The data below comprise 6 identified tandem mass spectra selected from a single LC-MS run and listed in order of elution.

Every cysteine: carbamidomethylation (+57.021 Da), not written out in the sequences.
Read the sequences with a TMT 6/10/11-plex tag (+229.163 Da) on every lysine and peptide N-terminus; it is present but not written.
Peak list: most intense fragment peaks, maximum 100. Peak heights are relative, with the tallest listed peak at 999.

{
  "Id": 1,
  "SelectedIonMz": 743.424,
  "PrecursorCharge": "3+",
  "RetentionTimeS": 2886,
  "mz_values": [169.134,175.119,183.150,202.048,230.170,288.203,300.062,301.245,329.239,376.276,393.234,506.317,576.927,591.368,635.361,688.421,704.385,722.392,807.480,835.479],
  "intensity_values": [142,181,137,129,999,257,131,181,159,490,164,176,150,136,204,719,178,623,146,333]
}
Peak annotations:
376.28,y1
591.37,y3
688.42,y4
393.23,b1
506.32,b2
635.36,b3
722.39,b4
835.48,b5
704.39,b4-H2O
807.48,a5
230.17,intact tag
Matches:
1) YLESIPVNQGPLPSQK: high
Theoretical neutral mass: 2227.2618 Da
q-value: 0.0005
Organism: Danio rerio

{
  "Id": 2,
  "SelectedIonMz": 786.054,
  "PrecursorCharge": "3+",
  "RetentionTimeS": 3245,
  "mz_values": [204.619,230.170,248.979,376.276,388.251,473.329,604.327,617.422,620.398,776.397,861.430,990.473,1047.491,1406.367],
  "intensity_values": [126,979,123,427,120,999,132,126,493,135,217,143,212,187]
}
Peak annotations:
376.28,y1
473.33,y2
620.40,y3
604.33,b3
861.43,b6
990.47,b7
1047.49,b8
388.25,a1
230.17,intact tag
Matches:
1) WTSAADEGVSDCEVFPK: fairly high
Theoretical neutral mass: 2355.1459 Da
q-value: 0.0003
Organism: Danio rerio

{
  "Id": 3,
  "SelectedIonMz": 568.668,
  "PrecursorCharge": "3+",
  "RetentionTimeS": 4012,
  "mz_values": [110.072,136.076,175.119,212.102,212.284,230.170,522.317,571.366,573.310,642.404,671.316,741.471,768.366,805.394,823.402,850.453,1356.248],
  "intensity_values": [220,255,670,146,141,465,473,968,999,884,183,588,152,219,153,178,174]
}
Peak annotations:
175.12,y1
522.32,y4
850.45,y7
571.37,b3
642.40,b4
741.47,b5
110.07,immonium H
230.17,intact tag
Matches:
1) ILDAVIAQEPLHR: high
Theoretical neutral mass: 1702.9933 Da
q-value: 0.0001
Organism: Danio rerio

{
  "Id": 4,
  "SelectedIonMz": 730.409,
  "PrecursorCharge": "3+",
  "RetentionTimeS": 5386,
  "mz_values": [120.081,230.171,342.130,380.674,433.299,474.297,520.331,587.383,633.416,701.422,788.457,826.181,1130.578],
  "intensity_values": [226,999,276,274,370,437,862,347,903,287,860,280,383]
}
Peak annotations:
433.30,y2
520.33,y3
633.42,y4
474.30,b2
587.38,b3
701.42,b4
788.46,b5
342.13,PED internal
230.17,intact tag
Matches:
1) IMLNSPEDVQSLISGK: fairly high
Theoretical neutral mass: 2188.2179 Da
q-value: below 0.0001
Organism: Danio rerio

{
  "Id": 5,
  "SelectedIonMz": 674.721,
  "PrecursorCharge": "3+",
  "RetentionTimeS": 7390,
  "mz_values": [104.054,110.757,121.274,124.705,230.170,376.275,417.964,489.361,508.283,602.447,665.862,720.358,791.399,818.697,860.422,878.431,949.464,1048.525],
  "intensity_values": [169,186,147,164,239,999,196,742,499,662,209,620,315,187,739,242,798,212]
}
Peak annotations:
376.28,y1
489.36,y2
602.45,y3
508.28,b2
720.36,b4
791.40,b5
878.43,b6
949.46,b7
1048.53,b8
860.42,b6-H2O
104.05,immonium M
230.17,intact tag
Matches:
1) FMPDASAVMQLLLK: high
Theoretical neutral mass: 2021.1459 Da
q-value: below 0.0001
Organism: Danio rerio

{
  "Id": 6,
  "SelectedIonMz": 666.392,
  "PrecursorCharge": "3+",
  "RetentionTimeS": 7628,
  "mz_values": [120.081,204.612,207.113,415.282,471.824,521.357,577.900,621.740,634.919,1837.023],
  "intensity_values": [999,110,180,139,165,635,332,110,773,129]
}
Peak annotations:
415.28,b3^2
471.82,b4^2
521.36,b5^2
577.90,b6^2
634.92,b7^2
120.08,immonium F
Matches:
1) LKEIVLNFLSSFE: fairly high
Theoretical neutral mass: 1996.1651 Da
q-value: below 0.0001
Organism: Danio rerio

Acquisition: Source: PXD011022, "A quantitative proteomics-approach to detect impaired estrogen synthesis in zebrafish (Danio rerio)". Biological source: Danio rerio. Experimental condition: material: testis; time: 21 days exposure. Enzyme: trypsin. Spectra were acquired on Q Exactive.